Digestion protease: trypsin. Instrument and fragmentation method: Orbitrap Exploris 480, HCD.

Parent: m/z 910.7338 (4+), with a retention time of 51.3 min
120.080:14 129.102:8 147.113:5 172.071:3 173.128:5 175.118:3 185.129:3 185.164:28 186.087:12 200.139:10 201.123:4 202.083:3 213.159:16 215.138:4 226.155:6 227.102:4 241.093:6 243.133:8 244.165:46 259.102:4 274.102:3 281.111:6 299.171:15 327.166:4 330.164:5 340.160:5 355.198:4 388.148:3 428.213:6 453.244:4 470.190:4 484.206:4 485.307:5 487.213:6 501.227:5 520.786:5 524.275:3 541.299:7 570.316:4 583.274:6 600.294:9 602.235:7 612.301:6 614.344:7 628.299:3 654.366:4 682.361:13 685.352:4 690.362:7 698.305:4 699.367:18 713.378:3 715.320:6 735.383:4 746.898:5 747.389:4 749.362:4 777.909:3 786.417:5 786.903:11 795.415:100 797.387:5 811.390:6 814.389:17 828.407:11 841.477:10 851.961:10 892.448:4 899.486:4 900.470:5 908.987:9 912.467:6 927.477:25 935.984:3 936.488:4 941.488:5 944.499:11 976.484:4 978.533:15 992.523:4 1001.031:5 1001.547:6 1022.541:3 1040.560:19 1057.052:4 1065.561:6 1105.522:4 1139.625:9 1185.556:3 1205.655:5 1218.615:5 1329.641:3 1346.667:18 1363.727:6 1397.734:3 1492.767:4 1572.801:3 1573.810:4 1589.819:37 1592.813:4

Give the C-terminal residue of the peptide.
That is lysine (K).

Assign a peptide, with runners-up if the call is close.
IVSGENVDIIVGNSLELANIPEGTNIHNIELQPK
Confidence: 0.99
Alternatives: n/a

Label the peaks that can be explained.
129.10 y1-H2O+, 147.11 y1+, 172.07 internal GN, 173.13 internal SL-CO, 185.13 internal LA, 185.16 a2+, 186.09 internal AN, 201.12 internal SL, 202.08 internal NS, 213.16 b2+, 215.14 internal LE-CO, 226.16 y2-H2O+, 227.10 internal PE, 241.09 internal GNS-H2O, 243.13 internal LE, 244.17 y2+, 259.10 internal GNS, 274.10 internal SGE, 299.17 internal LAN, 330.16 internal SLE, 355.20 y3-NH3+, 388.15 internal SGEN, 428.21 internal ELAN, 485.31 y4+, 583.27 b6-NH3+, 600.29 b6+, 614.34 y5+, 682.36 y12++, 699.37 b7+, 746.90 y13++, 786.42 y14-H2O++, 786.90 y14-NH3++, 795.42 y14++, 814.39 b8+, 841.48 y7+, 851.96 y15++, 899.49 a9+, 900.47 y16-NH3++, 908.99 y16++, 927.48 b9+, 935.98 y17-NH3++, 936.49 y17-NH3++ isotope, 944.50 y17++, 978.53 y8+, 992.52 y18-NH3++, 1001.03 y18++, 1022.54 b10-H2O+, 1040.56 b10+, 1057.05 y19-NH3++, 1065.56 y19++, 1139.63 b11+, 1205.66 y10+, 1363.73 y12+, 1397.73 b14+, 1492.77 y13+, 1572.80 y14-NH3+, 1573.81 y14-NH3+ isotope, 1589.82 y14+

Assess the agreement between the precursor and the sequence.
Taking 910.7362 as the calculated m/z, the error equals -2.6 ppm.

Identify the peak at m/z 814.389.
The peak at m/z 814.389 is the ion b8+, which here means the first 8 residues (IVSGENVD), charge 1+.

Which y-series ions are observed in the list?
y1, y2, y4, y5, y7, y8, y10, y12, y13, y14, y15, y16, y17, y18 and y19.

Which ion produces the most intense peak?
m/z 795.415 is y14++: the last 14 residues (PEGTNIHNIELQPK), charge 2+.